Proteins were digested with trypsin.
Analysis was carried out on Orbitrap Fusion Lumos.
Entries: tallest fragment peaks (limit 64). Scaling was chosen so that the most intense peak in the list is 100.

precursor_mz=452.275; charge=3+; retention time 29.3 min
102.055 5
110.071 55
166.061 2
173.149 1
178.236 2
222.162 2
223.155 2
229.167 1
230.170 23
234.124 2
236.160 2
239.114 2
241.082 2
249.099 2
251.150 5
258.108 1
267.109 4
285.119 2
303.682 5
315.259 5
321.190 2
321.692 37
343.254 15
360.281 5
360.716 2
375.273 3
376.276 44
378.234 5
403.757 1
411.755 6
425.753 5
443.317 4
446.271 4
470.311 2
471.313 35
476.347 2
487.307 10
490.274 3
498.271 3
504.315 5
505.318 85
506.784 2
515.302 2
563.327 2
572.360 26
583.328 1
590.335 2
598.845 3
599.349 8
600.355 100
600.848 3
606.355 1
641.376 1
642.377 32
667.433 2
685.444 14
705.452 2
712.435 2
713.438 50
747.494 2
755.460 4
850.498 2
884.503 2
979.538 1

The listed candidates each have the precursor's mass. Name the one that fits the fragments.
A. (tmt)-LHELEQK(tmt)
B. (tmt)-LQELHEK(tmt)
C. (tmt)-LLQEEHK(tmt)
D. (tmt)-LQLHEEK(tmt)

Option B.

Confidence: confident
Peak assignments: 376.276 = y1 +K(tmt), 505.318 = y2 +E, 642.377 = y3 +H, 321.692 = y3++, 755.460 = y4 +L, 378.234 = y4++, 884.503 = y5 +E, 506.784 = y6++ +Q, 343.254 = b1 +(tmt)-L, 471.313 = b2 +Q, 600.355 = b3 +E, 713.438 = b4 +L, 850.498 = b5 +H, 425.753 = b5++, 979.538 = b6 +E, 490.274 = b6++, 487.307 = y2-H2O, 498.271 = y6-NH3++, 583.328 = b3-NH3, 315.259 = a1, 443.317 = a2, 572.360 = a3, 685.444 = a4, 446.271 = precursor-H2O+++, 223.155 = internal LH-CO, 239.114 = internal HE-CO, 249.099 = internal HE-H2O, 251.150 = internal LH, 258.108 = internal QE, 267.109 = internal HE, 102.055 = immonium E, 110.071 = immonium H, 230.170 = intact tag